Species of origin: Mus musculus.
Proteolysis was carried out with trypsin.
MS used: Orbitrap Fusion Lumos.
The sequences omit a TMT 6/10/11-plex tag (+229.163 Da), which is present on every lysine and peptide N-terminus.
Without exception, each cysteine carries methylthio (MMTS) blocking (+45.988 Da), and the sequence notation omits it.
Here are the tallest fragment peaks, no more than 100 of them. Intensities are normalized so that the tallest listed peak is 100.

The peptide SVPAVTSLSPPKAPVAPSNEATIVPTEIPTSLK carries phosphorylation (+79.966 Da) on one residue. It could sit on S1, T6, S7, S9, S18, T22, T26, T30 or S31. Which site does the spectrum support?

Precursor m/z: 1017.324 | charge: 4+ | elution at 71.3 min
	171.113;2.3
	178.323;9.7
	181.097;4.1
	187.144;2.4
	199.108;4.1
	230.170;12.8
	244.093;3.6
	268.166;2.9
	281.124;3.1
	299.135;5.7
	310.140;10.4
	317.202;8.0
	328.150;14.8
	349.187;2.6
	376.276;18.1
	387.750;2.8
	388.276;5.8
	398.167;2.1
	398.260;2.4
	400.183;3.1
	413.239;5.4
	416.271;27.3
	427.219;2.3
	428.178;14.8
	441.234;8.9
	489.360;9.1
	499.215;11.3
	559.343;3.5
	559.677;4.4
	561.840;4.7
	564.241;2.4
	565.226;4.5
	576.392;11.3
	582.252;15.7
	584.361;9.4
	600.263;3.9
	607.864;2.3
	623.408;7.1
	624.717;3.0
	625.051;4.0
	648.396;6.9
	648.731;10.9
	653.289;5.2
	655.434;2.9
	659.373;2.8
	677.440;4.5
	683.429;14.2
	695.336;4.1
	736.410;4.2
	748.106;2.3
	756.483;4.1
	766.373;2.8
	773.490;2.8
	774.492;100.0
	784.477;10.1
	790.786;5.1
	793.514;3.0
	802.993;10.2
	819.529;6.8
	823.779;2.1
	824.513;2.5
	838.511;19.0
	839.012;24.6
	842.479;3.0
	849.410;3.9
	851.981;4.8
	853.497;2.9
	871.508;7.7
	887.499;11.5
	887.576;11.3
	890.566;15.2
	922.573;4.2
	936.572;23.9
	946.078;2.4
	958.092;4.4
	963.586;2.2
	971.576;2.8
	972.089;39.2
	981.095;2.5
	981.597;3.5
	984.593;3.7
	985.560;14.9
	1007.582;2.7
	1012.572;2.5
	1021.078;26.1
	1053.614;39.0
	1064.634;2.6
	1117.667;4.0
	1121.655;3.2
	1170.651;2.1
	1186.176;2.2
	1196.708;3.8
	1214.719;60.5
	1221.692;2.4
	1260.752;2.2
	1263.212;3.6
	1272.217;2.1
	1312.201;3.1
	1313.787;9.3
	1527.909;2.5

Judged by b7+ at 871.508 and b8+ at 984.593, the fit is to S9 and not to S7. Agreement with b6+ at 784.477, b7+ at 871.508 and b8+ at 984.593 is found for S9 but not for T6. Compatible with b2+ at 416.271, b5+ at 683.429 and b6+ at 784.477: S9. Not compatible: S1. The site is S9: SVPAVTSLS[Phospho]PPKAPVAPSNEATIVPTEIPTSLK.

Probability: 99%
Interpreted peaks: 376.276 (y1+), 489.360 (y2+), 576.392 (y3+), 677.440 (y4+), 774.492 (y5+), 387.750 (y5++), 887.576 (y6+), 1117.667 (y8+), 1214.719 (y9+), 607.864 (y9++), 1313.787 (y10+), 1527.909 (y12+), 317.202 (b1+), 416.271 (b2+), 584.361 (b4+), 683.429 (b5+), 784.477 (b6+), 871.508 (b7+), 984.593 (b8+), 851.981 (b12++), 887.499 (b13++), 985.560 (b15++), 1021.078 (b16++), 756.483 (y5-H2O+), 1196.708 (y9-H2O+), 648.396 (y10-H2O++), 398.260 (b2-H2O+), 853.497 (b7-H2O+), 1053.614 (b9-H3PO4+), 802.993 (b12-H3PO4++), 838.511 (b13-H3PO4++), 936.572 (b15-H3PO4++), 972.089 (b16-H3PO4++), 1012.572 (b16-NH3++), 1312.201 (b22-NH3++), 388.276 (a2+), 655.434 (a5+), 171.113 (int(AV)), 181.097 (int(PT-H2O)), 199.108 (int(PT)), 244.093 (int(NE)), 268.166 (int(VPA)), 281.124 (int(PSN-H2O)), 299.135 (int(PSN)), 310.140 (int(PTE-H2O)), 328.150 (int(PTE)), 427.219 (int(VPTE)), 428.178 (int(PSNE)), 441.234 (int(PTEI)), 499.215 (int(PSNEA)), 600.263 (int(PSNEAT)), 623.408 (int(PPKA)), 793.514 (int(PKAPVA)), 819.529 (int(PPKAPV)), 230.170 (cleaved tag), 839.012 (b13-H3PO4++ isotope)